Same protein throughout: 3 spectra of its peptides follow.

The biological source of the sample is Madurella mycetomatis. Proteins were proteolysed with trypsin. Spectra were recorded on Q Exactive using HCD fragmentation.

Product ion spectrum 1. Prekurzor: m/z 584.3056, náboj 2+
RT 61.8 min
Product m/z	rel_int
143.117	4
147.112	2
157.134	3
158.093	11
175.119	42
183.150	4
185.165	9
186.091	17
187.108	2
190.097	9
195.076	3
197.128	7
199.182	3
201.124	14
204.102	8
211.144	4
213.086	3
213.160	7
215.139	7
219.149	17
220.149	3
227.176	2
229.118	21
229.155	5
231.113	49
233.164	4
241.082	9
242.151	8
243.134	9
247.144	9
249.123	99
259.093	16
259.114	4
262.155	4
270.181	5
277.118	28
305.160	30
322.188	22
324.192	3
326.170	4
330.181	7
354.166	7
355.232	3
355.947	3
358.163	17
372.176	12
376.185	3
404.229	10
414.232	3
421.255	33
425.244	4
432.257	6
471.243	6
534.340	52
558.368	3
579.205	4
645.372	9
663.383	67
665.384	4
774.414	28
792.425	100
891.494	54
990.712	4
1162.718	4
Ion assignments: 175.119 = y1 | 322.188 = y2 | 421.255 = y3 | 534.340 = y4 | 663.383 = y5 | 792.425 = y6 | 891.494 = y7 | 277.118 = b2 | 376.185 = b3 | 158.093 = y1-NH3 | 305.160 = y2-NH3 | 404.229 = y3-NH3 | 645.372 = y5-H2O | 774.414 = y6-H2O | 249.123 = a2 | 185.165 = internal IV-CO | 201.124 = internal VE-CO | 213.160 = internal IV | 215.139 = internal EI-CO | 219.149 = internal FV-CO | 229.118 = internal VE | 241.082 = internal EE-H2O | 243.134 = internal EI | 247.144 = internal FV | 259.093 = internal EE | 354.166 = internal EEI-H2O | 358.163 = internal VEE | 372.176 = internal EEI | 471.243 = internal VEEI
Proposed sequence: EFVEEIVFR
P(correct): 99%
Other candidates: -

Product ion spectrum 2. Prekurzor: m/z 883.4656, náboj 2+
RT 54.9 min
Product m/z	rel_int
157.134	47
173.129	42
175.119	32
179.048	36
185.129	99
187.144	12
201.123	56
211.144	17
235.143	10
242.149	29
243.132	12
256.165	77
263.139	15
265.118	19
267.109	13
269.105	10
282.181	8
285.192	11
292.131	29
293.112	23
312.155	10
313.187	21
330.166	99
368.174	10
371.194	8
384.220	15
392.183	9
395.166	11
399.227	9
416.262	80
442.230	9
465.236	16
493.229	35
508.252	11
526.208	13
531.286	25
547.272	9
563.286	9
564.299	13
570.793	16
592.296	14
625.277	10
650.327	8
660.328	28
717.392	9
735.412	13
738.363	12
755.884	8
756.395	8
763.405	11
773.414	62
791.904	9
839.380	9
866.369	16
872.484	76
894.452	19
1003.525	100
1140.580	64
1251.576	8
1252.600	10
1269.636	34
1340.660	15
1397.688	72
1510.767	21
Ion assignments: 175.119 = y1 | 416.262 = y3 | 531.286 = y4 | 660.328 = y5 | 773.414 = y6 | 872.484 = y7 | 1003.525 = y8 | 1140.580 = y9 | 570.793 = y9++ | 1269.636 = y10 | 1340.660 = y11 | 1397.688 = y12 | 1510.767 = y13 | 755.884 = y13++ | 185.129 = b2 | 256.165 = b3 | 763.405 = b8 | 894.452 = b9 | 399.227 = y3-NH3 | 756.395 = y6-NH3 | 1252.600 = y10-NH3 | 157.134 = a2 | 735.412 = a8 | 242.149 = internal LQ | 243.132 = internal IE | 267.109 = internal EH | 269.105 = internal HM | 313.187 = internal ALGA | 368.174 = internal HMV | 371.194 = internal LGAE | 395.166 = internal GAEH
Proposed sequence: ALALGAEHMVIEDLQR
P(correct): 99%
Other candidates: -

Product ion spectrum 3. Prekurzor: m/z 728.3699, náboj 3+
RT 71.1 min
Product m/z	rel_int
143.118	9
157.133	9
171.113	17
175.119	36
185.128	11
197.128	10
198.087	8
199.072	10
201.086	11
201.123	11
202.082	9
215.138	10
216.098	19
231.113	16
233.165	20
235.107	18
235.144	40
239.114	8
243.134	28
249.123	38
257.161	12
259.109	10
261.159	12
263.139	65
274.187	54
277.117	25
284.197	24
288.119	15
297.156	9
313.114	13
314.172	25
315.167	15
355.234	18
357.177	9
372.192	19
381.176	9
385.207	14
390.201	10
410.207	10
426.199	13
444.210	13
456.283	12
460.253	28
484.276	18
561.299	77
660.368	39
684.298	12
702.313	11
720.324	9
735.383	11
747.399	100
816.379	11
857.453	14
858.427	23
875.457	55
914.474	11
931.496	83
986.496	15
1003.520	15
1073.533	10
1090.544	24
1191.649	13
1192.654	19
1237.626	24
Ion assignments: 175.119 = y1 | 274.187 = y2 | 460.253 = y4 | 561.299 = y5 | 660.368 = y6 | 747.399 = y7 | 875.457 = y8 | 1003.520 = y9 | 1090.544 = y10 | 1237.626 = y11 | 277.117 = b2 | 390.201 = b3 | 720.324 = b6 | 257.161 = y2-NH3 | 857.453 = y8-H2O | 858.427 = y8-NH3 | 986.496 = y9-NH3 | 1073.533 = y10-NH3 | 259.109 = b2-H2O | 372.192 = b3-H2O | 702.313 = b6-H2O | 816.379 = b7-NH3 | 249.123 = a2 | 198.087 = internal SQ-H2O | 201.123 = internal SI | 202.082 = internal NS | 215.138 = internal LE-CO | 216.098 = internal SQ | 233.165 = internal FL-CO | 235.107 = internal FS | 243.134 = internal LE | 261.159 = internal FL | 288.119 = internal TGE | 297.156 = internal NSI-H2O | 315.167 = internal NSI | 357.177 = internal LEN | 444.210 = internal LENS
Proposed sequence: EFLENSIIFSQQSVTGEVR
P(correct): 99%
Other candidates: -

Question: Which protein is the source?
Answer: Argininosuccinate synthase (MMYC01_202371, A0A175W9J8).

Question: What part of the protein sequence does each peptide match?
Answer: ALALGAEHMVIEDLQR (50-65), EFVEEIVFR (66-74), EFLENSIIFSQQSVTGEVR (346-364).

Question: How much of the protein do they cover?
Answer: 44 of 430 residues; coverage 10%.